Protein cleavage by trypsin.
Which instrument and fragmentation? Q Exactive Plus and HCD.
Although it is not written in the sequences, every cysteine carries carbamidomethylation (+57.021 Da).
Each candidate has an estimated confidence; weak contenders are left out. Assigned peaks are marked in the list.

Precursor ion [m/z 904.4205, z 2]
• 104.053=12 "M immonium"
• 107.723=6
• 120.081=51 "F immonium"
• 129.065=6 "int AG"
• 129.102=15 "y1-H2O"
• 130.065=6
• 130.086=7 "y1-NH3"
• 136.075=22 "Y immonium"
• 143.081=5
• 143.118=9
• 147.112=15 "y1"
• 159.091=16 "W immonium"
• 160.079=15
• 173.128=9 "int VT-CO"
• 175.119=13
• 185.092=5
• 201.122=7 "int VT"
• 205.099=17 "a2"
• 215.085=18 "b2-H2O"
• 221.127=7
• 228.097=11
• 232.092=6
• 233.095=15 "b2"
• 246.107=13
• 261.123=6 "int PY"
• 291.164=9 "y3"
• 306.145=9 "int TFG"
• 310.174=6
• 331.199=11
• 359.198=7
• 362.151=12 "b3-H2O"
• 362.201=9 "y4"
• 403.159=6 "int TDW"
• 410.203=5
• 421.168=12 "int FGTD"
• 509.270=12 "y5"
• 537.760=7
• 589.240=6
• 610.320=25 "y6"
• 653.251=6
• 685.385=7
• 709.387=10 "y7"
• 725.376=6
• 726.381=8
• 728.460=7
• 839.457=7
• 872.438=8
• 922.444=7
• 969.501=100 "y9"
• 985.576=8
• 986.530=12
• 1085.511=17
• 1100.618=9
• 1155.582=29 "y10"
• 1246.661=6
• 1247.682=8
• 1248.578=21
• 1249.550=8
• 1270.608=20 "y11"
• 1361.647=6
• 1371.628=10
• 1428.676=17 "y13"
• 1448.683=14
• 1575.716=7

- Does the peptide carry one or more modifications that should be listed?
  No, there is none to report.

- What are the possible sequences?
  MTFGTDWPYVTFAGSK
Confidence in the match: secure